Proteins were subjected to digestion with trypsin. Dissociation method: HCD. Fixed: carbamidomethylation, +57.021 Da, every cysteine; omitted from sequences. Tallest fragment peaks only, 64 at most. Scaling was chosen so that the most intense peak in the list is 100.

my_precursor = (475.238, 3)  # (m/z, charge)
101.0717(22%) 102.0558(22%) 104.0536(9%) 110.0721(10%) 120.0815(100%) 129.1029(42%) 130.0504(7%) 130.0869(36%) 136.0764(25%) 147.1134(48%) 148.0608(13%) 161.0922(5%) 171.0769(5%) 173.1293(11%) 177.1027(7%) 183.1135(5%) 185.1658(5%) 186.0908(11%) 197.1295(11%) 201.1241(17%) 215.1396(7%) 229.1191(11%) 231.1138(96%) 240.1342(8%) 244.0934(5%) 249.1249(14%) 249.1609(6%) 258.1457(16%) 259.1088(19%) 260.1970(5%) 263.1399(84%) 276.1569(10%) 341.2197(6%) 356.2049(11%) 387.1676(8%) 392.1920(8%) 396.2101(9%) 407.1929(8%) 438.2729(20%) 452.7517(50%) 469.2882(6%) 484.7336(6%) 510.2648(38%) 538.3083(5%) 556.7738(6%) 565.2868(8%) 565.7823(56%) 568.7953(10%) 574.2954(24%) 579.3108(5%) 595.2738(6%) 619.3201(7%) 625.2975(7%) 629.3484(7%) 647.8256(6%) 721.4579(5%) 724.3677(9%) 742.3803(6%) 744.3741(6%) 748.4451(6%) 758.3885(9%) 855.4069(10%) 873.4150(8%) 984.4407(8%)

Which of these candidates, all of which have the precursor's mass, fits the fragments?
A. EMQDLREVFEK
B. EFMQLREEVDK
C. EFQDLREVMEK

The answer is EFQDLREVMEK, option C.

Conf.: 99%
Annotation: y(1) = 147.11, y(2) = 276.16, y(3) = 407.19, y(6)++ = 396.21, y(7)++ = 452.75, y(8)++ = 510.26, y(9)++ = 574.30, y(10)++ = 647.83, y(1)-H2O = 129.10, y(1)-NH3 = 130.09, y(2)-H2O = 258.15, y(9)-H2O++ = 565.29, y(9)-NH3++ = 565.78, b(2)-H2O = 259.11, b(3)-H2O = 387.17, a(1) = 102.06, a(2) = 249.12, int(DL-CO) = 201.12, int(DL) = 229.12, int(QD) = 244.09, immonium Q = 101.07, immonium M = 104.05, immonium F = 120.08